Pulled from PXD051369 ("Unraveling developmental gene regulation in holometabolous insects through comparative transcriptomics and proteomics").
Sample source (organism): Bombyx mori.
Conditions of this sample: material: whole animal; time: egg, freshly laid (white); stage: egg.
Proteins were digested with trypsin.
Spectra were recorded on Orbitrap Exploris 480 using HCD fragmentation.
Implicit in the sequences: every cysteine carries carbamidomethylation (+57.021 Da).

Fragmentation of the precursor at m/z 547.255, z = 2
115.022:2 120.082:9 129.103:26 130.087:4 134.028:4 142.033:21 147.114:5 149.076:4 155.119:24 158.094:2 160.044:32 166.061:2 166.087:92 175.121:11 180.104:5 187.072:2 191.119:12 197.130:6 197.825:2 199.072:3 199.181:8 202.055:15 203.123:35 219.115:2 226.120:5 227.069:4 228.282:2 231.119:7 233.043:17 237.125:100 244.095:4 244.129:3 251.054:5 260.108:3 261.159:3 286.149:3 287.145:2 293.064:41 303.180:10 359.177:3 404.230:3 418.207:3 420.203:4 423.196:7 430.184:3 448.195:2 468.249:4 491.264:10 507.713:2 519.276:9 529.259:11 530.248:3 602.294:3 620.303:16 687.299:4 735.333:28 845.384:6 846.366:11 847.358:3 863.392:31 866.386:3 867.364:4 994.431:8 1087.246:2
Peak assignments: 237.125 y(4)-H2O++, 203.123 a(2), 863.392 y(7), 735.333 y(6), 620.303 y(5), 175.121 y(1), 846.366 y(7)-NH3, 303.180 y(2), 491.264 y(4), 994.431 y(8), 423.196 y(7)-H2O++, 231.119 b(2), 845.384 y(7)-H2O, 244.095 internal-QD, 260.108 internal-MQ, 404.230 y(3), 286.149 y(2)-NH3, 359.177 b(3), 602.294 y(5)-H2O, 158.094 y(1)-NH3
Ranked matches:
  VMQDESTQR (high, 99%)
Modified residues: none
Bonds covered: 8 of 8
Measured neutral mass: 1092.495 Da